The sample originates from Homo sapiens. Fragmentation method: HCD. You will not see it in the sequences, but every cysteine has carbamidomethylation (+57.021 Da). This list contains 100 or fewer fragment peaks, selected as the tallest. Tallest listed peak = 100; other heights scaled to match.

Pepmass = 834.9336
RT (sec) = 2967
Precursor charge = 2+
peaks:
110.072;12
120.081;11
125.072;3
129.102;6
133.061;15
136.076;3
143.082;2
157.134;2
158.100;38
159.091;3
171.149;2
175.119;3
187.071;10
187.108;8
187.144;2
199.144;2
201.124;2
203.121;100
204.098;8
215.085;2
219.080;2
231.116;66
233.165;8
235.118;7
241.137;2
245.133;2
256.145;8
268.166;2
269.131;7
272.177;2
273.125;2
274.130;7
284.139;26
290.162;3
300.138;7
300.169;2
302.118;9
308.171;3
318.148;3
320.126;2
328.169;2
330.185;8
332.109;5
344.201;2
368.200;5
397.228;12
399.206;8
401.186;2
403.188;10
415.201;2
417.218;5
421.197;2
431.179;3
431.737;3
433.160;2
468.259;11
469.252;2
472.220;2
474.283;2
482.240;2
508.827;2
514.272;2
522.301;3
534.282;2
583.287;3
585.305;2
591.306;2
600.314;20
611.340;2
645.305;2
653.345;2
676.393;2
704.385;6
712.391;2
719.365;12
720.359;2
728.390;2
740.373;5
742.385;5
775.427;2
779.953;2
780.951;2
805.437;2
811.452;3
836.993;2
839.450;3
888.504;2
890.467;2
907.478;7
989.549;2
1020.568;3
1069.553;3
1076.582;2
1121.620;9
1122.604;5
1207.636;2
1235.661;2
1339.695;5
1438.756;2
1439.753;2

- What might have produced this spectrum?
  MVVSMTLGLHPWIAN (prob. 99%)

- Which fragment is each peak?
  {"110.072": "H immonium", "133.061": "y1", "159.091": "W immonium", "171.149": "internal-VV-CO", "187.071": "y2-NH3", "187.108": "internal-VS", "199.144": "internal-VV", "203.121": "a2", "204.098": "y2", "219.080": "internal-SM", "231.116": "b2", "235.118": "internal-HP", "256.145": "internal-PW-CO", "272.177": "internal-WI-CO", "284.139": "internal-PW", "300.138": "internal-VSM-H2O", "300.169": "internal-WI", "302.118": "internal-SMT-H2O", "308.171": "internal-GLH", "318.148": "internal-VSM", "320.126": "internal-SMT", "330.185": "b3", "399.206": "b4-H2O", "417.218": "b4", "421.197": "internal-HPW", "468.259": "internal-PWIA", "534.282": "internal-LHPW", "583.287": "y5-NH3", "600.314": "y5", "907.478": "y8", "1020.568": "y9", "1069.553": "b10", "1121.620": "y10", "1339.695": "y12", "1438.756": "y13", "1439.753": "y13 13C"}

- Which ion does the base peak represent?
  That's a2 at m/z 203.121, in other words the first 2 residues (MV), charge 1+, minus CO.

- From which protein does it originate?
  Beta-Ala-His dipeptidase (CNDP1, Q96KN2), residues 407 to 421.

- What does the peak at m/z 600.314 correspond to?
  m/z 600.314 is y5: the last 5 residues (PWIAN), charge 1+.